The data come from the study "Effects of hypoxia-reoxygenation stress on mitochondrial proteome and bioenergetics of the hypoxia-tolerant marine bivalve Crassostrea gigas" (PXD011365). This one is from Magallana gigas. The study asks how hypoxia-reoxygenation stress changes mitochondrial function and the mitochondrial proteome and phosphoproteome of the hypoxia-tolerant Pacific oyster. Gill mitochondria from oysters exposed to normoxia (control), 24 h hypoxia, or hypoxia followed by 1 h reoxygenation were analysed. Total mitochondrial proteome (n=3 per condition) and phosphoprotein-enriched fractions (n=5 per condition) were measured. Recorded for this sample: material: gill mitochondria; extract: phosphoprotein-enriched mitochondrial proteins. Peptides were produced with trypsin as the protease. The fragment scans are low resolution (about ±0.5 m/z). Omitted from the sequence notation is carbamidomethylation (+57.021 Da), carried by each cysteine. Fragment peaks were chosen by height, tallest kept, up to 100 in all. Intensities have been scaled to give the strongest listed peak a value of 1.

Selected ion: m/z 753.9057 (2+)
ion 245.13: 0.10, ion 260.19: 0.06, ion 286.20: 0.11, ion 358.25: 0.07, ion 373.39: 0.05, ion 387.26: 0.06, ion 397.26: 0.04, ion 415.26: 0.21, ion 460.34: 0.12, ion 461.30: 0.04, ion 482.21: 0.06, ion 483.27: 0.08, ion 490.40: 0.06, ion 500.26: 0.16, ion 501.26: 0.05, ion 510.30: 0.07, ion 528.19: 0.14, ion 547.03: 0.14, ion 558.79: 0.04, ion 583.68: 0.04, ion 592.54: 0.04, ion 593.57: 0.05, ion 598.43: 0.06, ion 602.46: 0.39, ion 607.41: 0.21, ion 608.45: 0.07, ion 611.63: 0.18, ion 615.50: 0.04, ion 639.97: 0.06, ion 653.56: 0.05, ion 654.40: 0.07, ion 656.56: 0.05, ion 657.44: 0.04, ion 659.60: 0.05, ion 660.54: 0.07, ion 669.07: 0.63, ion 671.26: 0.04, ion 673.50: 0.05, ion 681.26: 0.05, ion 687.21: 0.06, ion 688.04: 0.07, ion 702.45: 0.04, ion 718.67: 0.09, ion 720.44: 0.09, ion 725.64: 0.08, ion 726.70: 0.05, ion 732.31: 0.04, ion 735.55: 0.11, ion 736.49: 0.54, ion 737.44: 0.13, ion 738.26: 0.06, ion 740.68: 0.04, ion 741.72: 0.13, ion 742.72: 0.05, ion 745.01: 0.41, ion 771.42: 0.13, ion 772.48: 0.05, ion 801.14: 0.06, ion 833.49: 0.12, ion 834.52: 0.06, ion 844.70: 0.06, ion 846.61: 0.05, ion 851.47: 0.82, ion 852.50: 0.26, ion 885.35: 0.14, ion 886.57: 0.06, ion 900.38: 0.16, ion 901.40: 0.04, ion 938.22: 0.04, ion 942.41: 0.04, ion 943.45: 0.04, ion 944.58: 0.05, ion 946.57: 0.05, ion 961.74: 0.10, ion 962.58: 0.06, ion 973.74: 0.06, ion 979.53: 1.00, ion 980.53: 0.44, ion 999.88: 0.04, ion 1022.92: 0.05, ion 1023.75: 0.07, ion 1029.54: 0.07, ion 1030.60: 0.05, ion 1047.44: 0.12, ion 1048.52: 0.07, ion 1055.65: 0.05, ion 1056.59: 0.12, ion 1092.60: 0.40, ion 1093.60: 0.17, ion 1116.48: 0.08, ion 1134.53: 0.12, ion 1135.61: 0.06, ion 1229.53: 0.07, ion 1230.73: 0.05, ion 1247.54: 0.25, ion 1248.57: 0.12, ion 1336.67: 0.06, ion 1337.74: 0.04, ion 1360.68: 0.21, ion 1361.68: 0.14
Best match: GLDEIKDEFSLLK
How sure: firm, 99%
Not ruled out: n/a
Molecular formula: C68H111N15O23; Matched intensity: 73%; Residues the ladder does not order: none
Ions assigned:
260.19,y2+
286.20,b3+
373.39,y3+
387.26,a4+
397.26,b4-H2O+
415.26,b4+
460.34,y4+
461.30,y4+ iso1
500.26,a5+
510.30,b5-H2O+
528.19,b5+
547.03,y9++
602.46,y10-H2O++
607.41,y5+
608.45,y5+ iso1
611.63,y10++
669.07,y11++
725.64,y12++
736.49,y6+
737.44,y6+ iso1
745.01,prec-H2O++
771.42,b7+
772.48,b7+ iso1
833.49,y7-H2O+
834.52,y7-H2O+ iso1
851.47,y7+
852.50,y7+ iso1
900.38,b8+
901.40,b8+ iso1
979.53,y8+
980.53,y8+ iso1
1029.54,b9-H2O+
1047.44,b9+
1048.52,b9+ iso1
1092.60,y9+
1093.60,y9+ iso1
1116.48,b10-H2O+
1134.53,b10+
1135.61,b10+ iso1
1229.53,b11-H2O+
1230.73,b11-H2O+ iso1
1247.54,b11+
1248.57,b11+ iso1
1336.67,y11+
1337.74,y11+ iso1
1360.68,b12+
1361.68,b12+ iso1